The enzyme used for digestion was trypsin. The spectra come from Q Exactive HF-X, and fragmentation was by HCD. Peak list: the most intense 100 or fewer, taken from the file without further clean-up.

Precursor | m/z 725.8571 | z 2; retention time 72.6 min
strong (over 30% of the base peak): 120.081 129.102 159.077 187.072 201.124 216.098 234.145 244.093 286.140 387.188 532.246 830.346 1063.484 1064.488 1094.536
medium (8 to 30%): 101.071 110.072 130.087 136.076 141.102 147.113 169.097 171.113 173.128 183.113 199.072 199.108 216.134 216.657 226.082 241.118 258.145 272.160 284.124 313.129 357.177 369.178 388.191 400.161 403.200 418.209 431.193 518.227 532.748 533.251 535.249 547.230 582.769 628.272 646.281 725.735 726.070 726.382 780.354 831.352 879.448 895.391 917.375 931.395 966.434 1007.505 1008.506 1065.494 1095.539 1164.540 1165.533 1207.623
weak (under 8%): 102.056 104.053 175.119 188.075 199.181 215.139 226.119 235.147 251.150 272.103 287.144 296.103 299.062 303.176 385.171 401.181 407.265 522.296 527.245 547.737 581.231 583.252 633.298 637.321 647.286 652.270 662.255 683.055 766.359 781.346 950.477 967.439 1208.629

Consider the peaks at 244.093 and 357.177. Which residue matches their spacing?
Delta = 113.084; match: leucine or isoleucine (L/I) (residue mass 113.084).

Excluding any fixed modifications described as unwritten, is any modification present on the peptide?
None to report.

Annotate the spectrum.
| m/z | ion |
|---|---|
| 129.102 | y1-H2O |
| 244.093 | b2 |
| 387.188 | internal EISG |
| 120.081 | immonium F |
| 1094.536 | y10 |
| 216.098 | a2 |
| 147.113 | y1 |
| 357.177 | b3 |
| 226.082 | b2-H2O |
| 1095.539 | y10 M+1 |
| 1007.505 | y9 |
| 1207.623 | y11 |
| 258.145 | internal ISG |
| 130.087 | y1-NH3 |
| 879.448 | y7 |
| 388.191 | internal EISG M+1 |
| 1008.506 | y9 M+1 |
| 522.296 | y4 |
| 637.321 | y5 |
| 766.359 | y6 |
| 1208.629 | y11 M+1 |
| 102.056 | immonium E |
| 950.477 | y8 |
| 407.265 | y3 |

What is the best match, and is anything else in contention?
#1 NEISGALEDDFLK (prob. 99%)

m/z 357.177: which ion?
m/z 357.177 = b3; the first 3 residues (NEI), charge 1+.

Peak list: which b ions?
b2 and b3.

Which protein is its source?
NKAP domain containing 1 (Nkapd1, E9PUQ3), residues 77 to 89.